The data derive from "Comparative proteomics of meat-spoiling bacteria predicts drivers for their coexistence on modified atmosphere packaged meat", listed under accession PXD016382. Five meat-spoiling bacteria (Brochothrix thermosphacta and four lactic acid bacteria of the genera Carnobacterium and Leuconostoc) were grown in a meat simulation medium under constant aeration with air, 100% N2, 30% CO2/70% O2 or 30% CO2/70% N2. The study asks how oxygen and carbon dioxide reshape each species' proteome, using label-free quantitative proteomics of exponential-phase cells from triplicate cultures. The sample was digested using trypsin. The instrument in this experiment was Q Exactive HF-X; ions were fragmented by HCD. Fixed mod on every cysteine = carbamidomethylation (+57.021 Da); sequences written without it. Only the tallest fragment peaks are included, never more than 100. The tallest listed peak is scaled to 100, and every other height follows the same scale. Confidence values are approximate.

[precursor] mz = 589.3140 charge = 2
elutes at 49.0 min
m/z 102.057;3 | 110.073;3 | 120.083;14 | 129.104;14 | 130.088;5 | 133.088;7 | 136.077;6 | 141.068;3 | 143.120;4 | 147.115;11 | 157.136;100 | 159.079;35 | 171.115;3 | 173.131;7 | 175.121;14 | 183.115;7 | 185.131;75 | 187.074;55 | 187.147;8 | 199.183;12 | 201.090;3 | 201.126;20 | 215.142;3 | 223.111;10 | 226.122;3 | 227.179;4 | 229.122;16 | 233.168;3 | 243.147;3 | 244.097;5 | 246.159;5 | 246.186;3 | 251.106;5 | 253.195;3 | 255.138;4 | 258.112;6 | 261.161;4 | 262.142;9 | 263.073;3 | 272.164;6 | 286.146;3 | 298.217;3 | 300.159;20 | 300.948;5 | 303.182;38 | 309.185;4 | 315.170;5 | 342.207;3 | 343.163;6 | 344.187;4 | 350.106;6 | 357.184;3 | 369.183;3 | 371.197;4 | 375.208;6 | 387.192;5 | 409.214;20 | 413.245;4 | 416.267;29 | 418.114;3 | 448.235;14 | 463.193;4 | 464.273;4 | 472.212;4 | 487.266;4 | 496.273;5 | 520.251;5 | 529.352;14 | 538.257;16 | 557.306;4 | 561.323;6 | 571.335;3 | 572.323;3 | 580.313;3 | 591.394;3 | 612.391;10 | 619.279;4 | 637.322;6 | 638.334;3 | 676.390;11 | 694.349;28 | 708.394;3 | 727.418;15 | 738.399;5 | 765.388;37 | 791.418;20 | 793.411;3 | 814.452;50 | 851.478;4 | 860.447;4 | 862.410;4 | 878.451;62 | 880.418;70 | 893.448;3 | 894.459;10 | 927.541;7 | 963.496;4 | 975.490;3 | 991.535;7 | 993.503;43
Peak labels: 102.057 -> imm E; 120.083 -> imm F; 129.104 -> y1-H2O; 130.088 -> y1-NH3; 147.115 -> y1; 157.136 -> a2; 185.131 -> b2; 244.097 -> int. DAG; 262.142 -> y2; 298.217 -> b3; 342.207 -> int. LID; 357.184 -> int. IDAG; 409.214 -> y3; 413.245 -> b4; 520.251 -> y4-H2O; 538.257 -> y4; 580.313 -> prec-H2O 2+; 637.322 -> y5; 694.349 -> y6; 765.388 -> y7; 862.410 -> y8-H2O; 880.418 -> y8; 975.490 -> y9-H2O; 993.503 -> y9
Likeliest peptide: ALIDAGVEFDK (confidence 0.90)
Molecular formula: C53H84N12O18 | Error: +9.2 ppm | Explained intensity: 41% | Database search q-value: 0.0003 | Protein match: Dipeptidase (CKN69_10985, A0A7Z8G4U7) | Precursor neutral mass: 1176.613 Da
Further peaks fit a co-eluting peptide: DALSDM(ox)ILGAR (2+, m/z 589.31): 175.121 -> y1; 187.074 -> b2; 246.159 -> y2; 300.159 -> b3; 303.182 -> y3; 387.192 -> b4; 416.267 -> y4; 529.352 -> y5; 676.390 -> y6; 791.418 -> y7; 878.451 -> y8; 991.535 -> y9